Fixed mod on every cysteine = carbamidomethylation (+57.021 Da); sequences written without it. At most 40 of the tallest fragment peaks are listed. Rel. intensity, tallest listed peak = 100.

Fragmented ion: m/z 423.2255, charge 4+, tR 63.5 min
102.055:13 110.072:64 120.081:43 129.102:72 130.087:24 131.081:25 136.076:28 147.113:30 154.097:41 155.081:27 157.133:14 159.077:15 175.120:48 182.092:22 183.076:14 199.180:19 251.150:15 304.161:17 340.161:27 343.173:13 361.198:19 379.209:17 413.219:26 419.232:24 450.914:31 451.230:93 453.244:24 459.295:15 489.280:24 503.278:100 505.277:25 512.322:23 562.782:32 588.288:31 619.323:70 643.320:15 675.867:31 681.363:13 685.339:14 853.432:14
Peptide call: QAS[Dehydrated]ALIDRPAPHFER
Posterior probability: 0.85
Modified residues: dehydration on S3; Formula: C75H116N24O21; Calculated monoisotopic mass: 1688.8747 Da; Share of listed intensity explained: 63%; Cleavages seen: 10 of 14; From protein: Protein 4.1 (Epb41, P48193); Protein positions: 520-534; Protein's organism: Mus musculus; Observed mass: 1688.873 Da; Order not fixed by the main ion series: Q1-A4, P9-A10
Peak labels: y1 175.12 | y2 304.16 | y3 451.23 | y4 588.29 | y5 685.34 | y5^2 343.17 | y7 853.43 | y9^2 562.78 | y10^2 619.32 | y10^3 413.22 | y11^2 675.87 | y11^3 450.91 | b4 340.16 | b5 453.24 | b7 681.36 | b8^2 419.23 | b10^2 503.28 | b2-H2O 182.09 | b2-NH3 183.08 | imm. E 102.06 | imm. H 110.07 | imm. F 120.08

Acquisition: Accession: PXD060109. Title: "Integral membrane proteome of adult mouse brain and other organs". The origin of the sample is Mus musculus. Sample details: genotype: wild type; material: lung; extract: integral membrane fraction (carbonate-extracted); time: adult. The protease used was trypsin.